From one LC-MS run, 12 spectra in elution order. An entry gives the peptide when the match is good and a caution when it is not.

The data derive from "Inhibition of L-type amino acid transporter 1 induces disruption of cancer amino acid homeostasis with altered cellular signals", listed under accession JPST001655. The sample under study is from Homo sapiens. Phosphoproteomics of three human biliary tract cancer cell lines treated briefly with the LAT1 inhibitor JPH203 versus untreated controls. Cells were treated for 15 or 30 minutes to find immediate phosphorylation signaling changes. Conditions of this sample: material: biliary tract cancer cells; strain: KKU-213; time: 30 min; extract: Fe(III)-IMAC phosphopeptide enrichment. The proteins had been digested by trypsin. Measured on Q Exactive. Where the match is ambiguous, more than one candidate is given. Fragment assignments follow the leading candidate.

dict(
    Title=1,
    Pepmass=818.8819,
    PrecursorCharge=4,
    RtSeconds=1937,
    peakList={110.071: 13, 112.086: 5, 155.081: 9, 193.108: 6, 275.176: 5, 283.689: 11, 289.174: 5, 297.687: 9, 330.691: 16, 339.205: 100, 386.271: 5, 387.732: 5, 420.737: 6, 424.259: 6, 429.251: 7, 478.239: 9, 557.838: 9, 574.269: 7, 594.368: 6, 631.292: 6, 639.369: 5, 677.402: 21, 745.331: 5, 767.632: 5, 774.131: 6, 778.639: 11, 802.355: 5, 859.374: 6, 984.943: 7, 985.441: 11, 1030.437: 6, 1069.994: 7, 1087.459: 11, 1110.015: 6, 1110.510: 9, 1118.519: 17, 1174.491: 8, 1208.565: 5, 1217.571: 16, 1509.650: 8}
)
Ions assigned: imm H (110.07) | imm R-NH3 (112.09) | internal PG (155.08) | b3-NH3++ (289.17) | b3++ (297.69) | b4-H3PO4++ (339.21) | b1 (386.27) | b5-H3PO4++ (387.73) | b6-H2O++ (478.24) | y8 (574.27) | b3 (594.37) | y9 (631.29) | b4-H3PO4 (677.40) | y11 (745.33) | y12 (802.36) | y13 (859.37) | y16 (1030.44) | y17 (1087.46) | y18 (1174.49) | y21 (1509.65)
Best hit: (+229.16)-RAHT(+79.97)PTPGIYM(+15.99)GRPTHSGGGGGGGGGGGGGGGGR - fairly confident, 90%

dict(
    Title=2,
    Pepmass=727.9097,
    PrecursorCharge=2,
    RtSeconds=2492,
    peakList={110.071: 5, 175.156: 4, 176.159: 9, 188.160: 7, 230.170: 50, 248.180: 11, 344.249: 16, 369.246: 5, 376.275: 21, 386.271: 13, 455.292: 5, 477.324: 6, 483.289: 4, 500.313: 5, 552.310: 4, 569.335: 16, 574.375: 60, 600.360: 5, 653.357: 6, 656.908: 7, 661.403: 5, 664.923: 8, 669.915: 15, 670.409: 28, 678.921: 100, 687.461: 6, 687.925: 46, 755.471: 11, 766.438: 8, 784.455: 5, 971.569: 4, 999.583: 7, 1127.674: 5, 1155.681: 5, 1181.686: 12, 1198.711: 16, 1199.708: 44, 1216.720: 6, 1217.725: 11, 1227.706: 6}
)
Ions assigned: tag ion (230.17) | y1 (376.28) | b1 (386.27) | y2 (477.32) | b2-NH3 (483.29) | b2 (500.31) | b3-H3PO4 (569.34) | y3 (574.38) | precursor-H3PO4++ (678.92) | y4 (687.46) | y7-H3PO4 (971.57)
Best hit: (+229.16)-RNS(+79.97)TIPTK(+229.16) - leaning, 65%; or (+229.16)-RNST(+79.97)IPTK(+229.16) - doubtful, 30%
The site of the modification is ambiguous.

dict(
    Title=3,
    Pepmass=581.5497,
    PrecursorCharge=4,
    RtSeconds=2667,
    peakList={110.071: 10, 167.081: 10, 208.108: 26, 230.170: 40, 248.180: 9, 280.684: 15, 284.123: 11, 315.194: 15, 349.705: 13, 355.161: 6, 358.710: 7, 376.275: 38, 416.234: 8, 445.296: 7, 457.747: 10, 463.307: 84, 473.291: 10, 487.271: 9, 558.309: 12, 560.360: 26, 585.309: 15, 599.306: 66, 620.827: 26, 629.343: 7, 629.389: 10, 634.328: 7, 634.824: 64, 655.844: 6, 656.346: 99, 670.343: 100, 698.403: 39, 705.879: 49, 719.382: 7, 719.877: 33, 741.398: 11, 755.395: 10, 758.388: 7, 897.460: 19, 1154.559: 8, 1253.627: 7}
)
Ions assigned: tag ion (230.17) | y3++ (280.68) | internal PGE (284.12) | y4-H3PO4++ (315.19) | internal PGEA (355.16) | y5-H3PO4++ (358.71) | y1 (376.28) | b2 (416.23) | y2-H2O (445.30) | b7++ (457.75) | y2 (463.31) | b3 (487.27) | b4 (558.31) | y3 (560.36) | b10++ (599.31) | b5 (629.34) | b11++ (634.82) | b12++ (670.34) | b13++ (719.88) | b14++ (755.40) | b6 (758.39) | b7-NH3 (897.46)
Best hit: (+229.16)-GEAAAERPGEAAVASS(+79.97)PSK(+229.16) - confident, 98%

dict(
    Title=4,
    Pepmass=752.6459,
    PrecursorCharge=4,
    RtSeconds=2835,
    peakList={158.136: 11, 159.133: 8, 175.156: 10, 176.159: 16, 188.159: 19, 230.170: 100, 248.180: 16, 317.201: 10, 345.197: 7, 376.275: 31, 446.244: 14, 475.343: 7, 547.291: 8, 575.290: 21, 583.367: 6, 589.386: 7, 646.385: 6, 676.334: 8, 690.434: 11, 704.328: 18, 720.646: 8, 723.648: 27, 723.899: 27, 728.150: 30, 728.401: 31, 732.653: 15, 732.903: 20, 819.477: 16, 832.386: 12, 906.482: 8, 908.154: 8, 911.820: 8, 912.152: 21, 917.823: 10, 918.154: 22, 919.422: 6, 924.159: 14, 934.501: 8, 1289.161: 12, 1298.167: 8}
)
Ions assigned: tag ion (230.17) | b1 (317.20) | y1 (376.28) | b2 (446.24) | y2 (475.34) | a3 (547.29) | b3 (575.29) | y9+++ (583.37) | y3 (589.39) | y7++ (646.39) | a4 (676.33) | y4 (690.43) | b4 (704.33) | precursor-H3PO4++++ (728.15) | precursor-H3PO4++++ isotope (728.40) | y5 (819.48) | b5 (832.39) | b6 (919.42) | y6 (934.50)
Best hit: (+229.16)-SEEEQSSS(+79.97)SVK(+229.16)K(+229.16)DETNVK(+229.16) - doubtful, 35%; or (+229.16)-SEEEQSSSS(+79.97)VK(+229.16)K(+229.16)DETNVK(+229.16) - doubtful, 35%; or (+229.16)-SEEEQSS(+79.97)SSVK(+229.16)K(+229.16)DETNVK(+229.16) - doubtful, 25%
The site of the modification is ambiguous.

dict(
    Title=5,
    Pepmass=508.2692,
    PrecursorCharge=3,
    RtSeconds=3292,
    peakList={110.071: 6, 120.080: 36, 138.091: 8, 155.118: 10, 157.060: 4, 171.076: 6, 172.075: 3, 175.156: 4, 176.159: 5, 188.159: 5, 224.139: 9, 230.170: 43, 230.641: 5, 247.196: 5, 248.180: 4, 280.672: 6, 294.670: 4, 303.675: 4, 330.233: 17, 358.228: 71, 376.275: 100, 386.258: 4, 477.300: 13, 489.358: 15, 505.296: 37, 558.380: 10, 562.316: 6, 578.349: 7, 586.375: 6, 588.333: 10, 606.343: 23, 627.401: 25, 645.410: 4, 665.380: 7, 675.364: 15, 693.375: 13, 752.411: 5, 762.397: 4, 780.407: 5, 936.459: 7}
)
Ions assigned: imm F (120.08) | tag ion (230.17) | a1 (330.23) | b1 (358.23) | y1 (376.28) | a2 (477.30) | y2 (489.36) | b2 (505.30) | y3-H3PO4 (558.38) | a3 (578.35) | b3-H2O (588.33) | b3 (606.34) | y4-H3PO4 (645.41) | a4 (665.38) | b4-H2O (675.36) | b4 (693.38) | a5 (752.41) | b5-H2O (762.40) | b5 (780.41) | b7-H3PO4 (936.46)
Best hit: (+229.16)-QFTSSSS(+79.97)IK(+229.16) - leaning, 80%; or (+229.16)-QFTSSS(+79.97)SIK(+229.16) - doubtful, 15%
The site of the modification is ambiguous.

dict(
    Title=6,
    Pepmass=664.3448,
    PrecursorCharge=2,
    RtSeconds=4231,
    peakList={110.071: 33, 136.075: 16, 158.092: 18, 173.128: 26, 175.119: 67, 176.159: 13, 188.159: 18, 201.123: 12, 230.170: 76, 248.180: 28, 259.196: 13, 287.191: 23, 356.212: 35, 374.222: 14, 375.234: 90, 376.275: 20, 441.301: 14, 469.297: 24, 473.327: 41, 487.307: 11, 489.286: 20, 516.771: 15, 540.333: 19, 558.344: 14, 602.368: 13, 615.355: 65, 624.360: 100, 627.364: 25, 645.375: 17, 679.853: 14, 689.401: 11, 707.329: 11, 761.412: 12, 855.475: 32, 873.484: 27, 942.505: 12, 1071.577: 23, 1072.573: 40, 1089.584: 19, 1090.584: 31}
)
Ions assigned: y1-NH3 (158.09) | y1 (175.12) | tag ion (230.17) | a1 (259.20) | b1 (287.19) | b2-H3PO4 (356.21) | y3 (375.23) | b3-H3PO4 (469.30) | b4-H3PO4 (540.33) | precursor-H3PO4++ (615.36) | b5-H3PO4 (627.36) | b5-H2O (707.33) | y7 (761.41) | b7-H3PO4 (855.48) | b8-H3PO4 (942.51)
Best hit: (+229.16)-GS(+79.97)LASLDSLR - leaning, 65%; or (+229.16)-GSLAS(+79.97)LDSLR - doubtful, 35%
The site of the modification is ambiguous.

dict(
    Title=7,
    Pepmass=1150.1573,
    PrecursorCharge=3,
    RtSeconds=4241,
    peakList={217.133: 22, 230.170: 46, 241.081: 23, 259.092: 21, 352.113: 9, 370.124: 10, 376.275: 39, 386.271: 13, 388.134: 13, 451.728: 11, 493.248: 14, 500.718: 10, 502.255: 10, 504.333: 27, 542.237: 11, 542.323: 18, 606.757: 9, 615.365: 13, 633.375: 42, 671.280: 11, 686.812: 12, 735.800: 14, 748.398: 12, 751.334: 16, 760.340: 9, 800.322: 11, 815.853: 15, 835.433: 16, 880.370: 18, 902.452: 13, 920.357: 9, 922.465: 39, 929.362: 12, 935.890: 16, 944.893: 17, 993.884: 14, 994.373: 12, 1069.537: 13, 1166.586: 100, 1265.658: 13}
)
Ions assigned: tag ion (230.17) | internal EE-H2O (241.08) | internal EE (259.09) | internal EEE-H2O (370.12) | y1 (376.28) | b1 (386.27) | internal EEE (388.13) | b7-H3PO4++ (451.73) | b7++ (500.72) | y2 (504.33) | b8-H3PO4++ (542.24) | b3-H3PO4 (542.32) | b9-H3PO4++ (606.76) | y3-H2O (615.37) | y3 (633.38) | b10-H3PO4++ (671.28) | b11-H3PO4++ (735.80) | y4 (748.40) | b12-H3PO4++ (800.32) | y5 (835.43) | b7-H3PO4 (902.45) | y6 (922.47) | b14-H3PO4++ (929.36) | b15-H3PO4++ (993.88) | y7 (1069.54) | y8 (1166.59) | y9 (1265.66)
Best hit: (+229.16)-RSS(+79.97)TSGDT(+79.97)EEEEEEEVVPFSSDEQK(+229.16) - tentative, 45%; or (+229.16)-RS(+79.97)STSGDT(+79.97)EEEEEEEVVPFSSDEQK(+229.16) - doubtful, 25%; or (+229.16)-RSSTS(+79.97)GDT(+79.97)EEEEEEEVVPFSSDEQK(+229.16) - doubtful, 20%; or (+229.16)-RSST(+79.97)SGDT(+79.97)EEEEEEEVVPFSSDEQK(+229.16) - doubtful, 15%
The site of the modification is ambiguous.

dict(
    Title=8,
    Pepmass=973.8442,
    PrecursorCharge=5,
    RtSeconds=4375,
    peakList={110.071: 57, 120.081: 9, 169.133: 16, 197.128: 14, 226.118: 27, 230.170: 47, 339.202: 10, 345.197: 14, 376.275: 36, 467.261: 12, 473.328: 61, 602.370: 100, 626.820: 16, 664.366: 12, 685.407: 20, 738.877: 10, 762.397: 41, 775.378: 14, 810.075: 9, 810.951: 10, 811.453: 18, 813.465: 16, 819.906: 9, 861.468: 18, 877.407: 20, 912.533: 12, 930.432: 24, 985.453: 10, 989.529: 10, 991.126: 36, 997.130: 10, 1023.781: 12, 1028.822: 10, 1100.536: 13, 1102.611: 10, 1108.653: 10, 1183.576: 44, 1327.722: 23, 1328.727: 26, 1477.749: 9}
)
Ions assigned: imm H (110.07) | imm F (120.08) | tag ion (230.17) | y1 (376.28) | y3 (602.37) | y4-CH4SO (685.41) | b10++ (762.40) | b6 (775.38) | y5-CH4SO (813.47) | b11++ (819.91) | b12++ (877.41) | y6-CH4SO (912.53) | b14-H2O++ (985.45) | y8-CH4SO (1108.65)
Best hit: (+229.16)-ANTSGDFEK(+229.16)DDDAYK(+229.16)T(+79.97)EDS(+79.97)DDIHFEPVVQM(+15.99)PEK(+229.16) - doubtful, 30%; or (+229.16)-ANTSGDFEK(+229.16)DDDAY(+79.97)K(+229.16)TEDS(+79.97)DDIHFEPVVQM(+15.99)PEK(+229.16) - doubtful, 20%; or (+229.16)-ANTSGDFEK(+229.16)DDDAY(+79.97)K(+229.16)T(+79.97)EDSDDIHFEPVVQM(+15.99)PEK(+229.16) - doubtful, 10%
The site of the modification is ambiguous.

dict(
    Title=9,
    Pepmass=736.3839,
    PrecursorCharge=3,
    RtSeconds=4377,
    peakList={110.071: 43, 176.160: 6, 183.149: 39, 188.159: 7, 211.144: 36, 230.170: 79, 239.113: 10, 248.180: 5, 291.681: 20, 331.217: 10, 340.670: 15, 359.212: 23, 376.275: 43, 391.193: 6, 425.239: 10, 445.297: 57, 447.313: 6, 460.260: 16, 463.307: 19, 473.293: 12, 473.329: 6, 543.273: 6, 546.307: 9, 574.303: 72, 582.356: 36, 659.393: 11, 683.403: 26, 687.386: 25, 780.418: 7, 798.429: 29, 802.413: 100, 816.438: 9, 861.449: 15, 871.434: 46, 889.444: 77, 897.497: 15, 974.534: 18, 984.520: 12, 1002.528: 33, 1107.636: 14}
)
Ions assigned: imm H (110.07) | internal LP-CO (183.15) | internal LP (211.14) | tag ion (230.17) | internal TH (239.11) | y3-H3PO4++ (291.68) | a1 (331.22) | y3++ (340.67) | b1 (359.21) | y1 (376.28) | y4++ (391.19) | internal PLVD (425.24) | y2-H3PO4 (445.30) | b2 (460.26) | y2 (543.27) | a3 (546.31) | b3 (574.30) | y3-H3PO4 (582.36) | a4 (659.39) | y4-H3PO4 (683.40) | b4 (687.39) | y5-H3PO4 (798.43) | b5 (802.41) | a6 (861.45) | b6-H2O (871.43) | b6 (889.44) | y6-H3PO4 (897.50) | a7 (974.53) | b7-H2O (984.52) | b7 (1002.53) | y8-H3PO4 (1107.64)
Best hit: (+229.16)-ETNLDSLPLVDTHS(+79.97)K(+229.16) - confident, 99%

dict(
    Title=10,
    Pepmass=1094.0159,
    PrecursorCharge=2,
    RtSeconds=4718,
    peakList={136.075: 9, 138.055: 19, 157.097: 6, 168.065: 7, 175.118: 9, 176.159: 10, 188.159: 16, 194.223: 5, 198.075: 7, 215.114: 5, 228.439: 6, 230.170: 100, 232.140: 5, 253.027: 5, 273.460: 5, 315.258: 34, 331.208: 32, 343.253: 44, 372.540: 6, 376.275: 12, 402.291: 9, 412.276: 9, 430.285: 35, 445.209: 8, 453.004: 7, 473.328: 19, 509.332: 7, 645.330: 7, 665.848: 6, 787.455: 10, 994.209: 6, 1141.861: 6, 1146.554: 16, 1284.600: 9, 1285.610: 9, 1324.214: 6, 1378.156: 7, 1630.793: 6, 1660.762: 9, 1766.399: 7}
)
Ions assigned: imm Y (136.08) | internal VG (157.10) | y1 (175.12) | y2-NH3 (215.11) | tag ion (230.17) | y2 (232.14) | a1 (315.26) | y3 (331.21) | b1 (343.25) | a2 (402.29) | b2-H2O (412.28) | b2 (430.29) | internal SPPY (445.21) | b3-H2O (509.33) | y6 (645.33) | b5 (787.46) | y10 (1146.55)
Best hit: (+229.16)-LSPPYSS(+79.97)PQEFAQDVGR - leaning, 80%; or (+229.16)-LSPPYS(+79.97)SPQEFAQDVGR - doubtful, 20%
The site of the modification is ambiguous.

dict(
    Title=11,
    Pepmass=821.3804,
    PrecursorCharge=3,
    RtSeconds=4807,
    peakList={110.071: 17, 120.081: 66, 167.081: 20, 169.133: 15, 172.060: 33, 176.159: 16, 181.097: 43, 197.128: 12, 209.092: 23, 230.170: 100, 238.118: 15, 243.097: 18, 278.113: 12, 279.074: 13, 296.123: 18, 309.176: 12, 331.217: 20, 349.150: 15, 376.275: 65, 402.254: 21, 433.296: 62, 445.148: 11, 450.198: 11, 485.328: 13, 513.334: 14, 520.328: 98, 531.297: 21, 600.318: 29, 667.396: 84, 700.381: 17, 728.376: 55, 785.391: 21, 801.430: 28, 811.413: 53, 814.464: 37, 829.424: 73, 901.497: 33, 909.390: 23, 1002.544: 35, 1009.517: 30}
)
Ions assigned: imm F (120.08) | tag ion (230.17) | internal PT(+79.97) (279.07) | b1 (331.22) | y1 (376.28) | b2 (402.25) | y2 (433.30) | y3 (520.33) | b3 (531.30) | b4-H3PO4 (600.32) | y4 (667.40) | b5-H3PO4 (728.38) | y5 (814.46) | b6-H3PO4 (829.42) | y6 (901.50) | b6-H2O (909.39) | y7 (1002.54)
Best hit: (+229.16)-TAES(+79.97)QTPT(+79.97)PSATSFFSGK(+229.16) - leaning, 75%; or (+229.16)-TAES(+79.97)QTPTPS(+79.97)ATSFFSGK(+229.16) - doubtful, 10%; or (+229.16)-TAESQT(+79.97)PT(+79.97)PSATSFFSGK(+229.16) - doubtful, 10%
The site of the modification is ambiguous.

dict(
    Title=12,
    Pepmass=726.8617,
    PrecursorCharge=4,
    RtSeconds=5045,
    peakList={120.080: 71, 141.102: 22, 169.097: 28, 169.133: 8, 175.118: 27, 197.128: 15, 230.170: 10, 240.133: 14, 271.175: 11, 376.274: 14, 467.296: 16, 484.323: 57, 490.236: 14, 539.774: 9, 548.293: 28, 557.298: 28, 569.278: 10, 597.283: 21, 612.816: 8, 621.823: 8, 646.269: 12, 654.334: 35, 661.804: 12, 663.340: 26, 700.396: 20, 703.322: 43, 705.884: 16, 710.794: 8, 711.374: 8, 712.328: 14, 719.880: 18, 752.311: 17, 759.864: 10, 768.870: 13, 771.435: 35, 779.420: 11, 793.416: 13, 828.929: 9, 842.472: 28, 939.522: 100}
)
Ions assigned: imm F (120.08) | internal PA-CO (141.10) | internal PA (169.10) | internal PV-CO (169.13) | y1 (175.12) | internal PV (197.13) | tag ion (230.17) | internal PAA (240.13) | y2-NH3 (271.18) | y4-NH3 (467.30) | y4 (484.32) | b7-H3PO4++ (490.24) | b8-H3PO4++ (539.77) | b9-H3PO4++ (597.28) | b9++ (646.27) | b10-H3PO4++ (661.80) | y6 (700.40) | b10++ (710.79) | b11-H3PO4++ (712.33) | b11-H2O++ (752.31) | b12-H3PO4++ (768.87) | y7 (771.44) | y8 (842.47) | y9 (939.52)
Best hit: (+229.16)-RRGSS(+79.97)GS(+79.97)VDETLFALPAASEPVIR - doubtful, 35%; or (+229.16)-RRGS(+79.97)SGS(+79.97)VDETLFALPAASEPVIR - doubtful, 30%; or (+229.16)-RRGS(+79.97)S(+79.97)GSVDETLFALPAASEPVIR - doubtful, 30%
The site of the modification is ambiguous.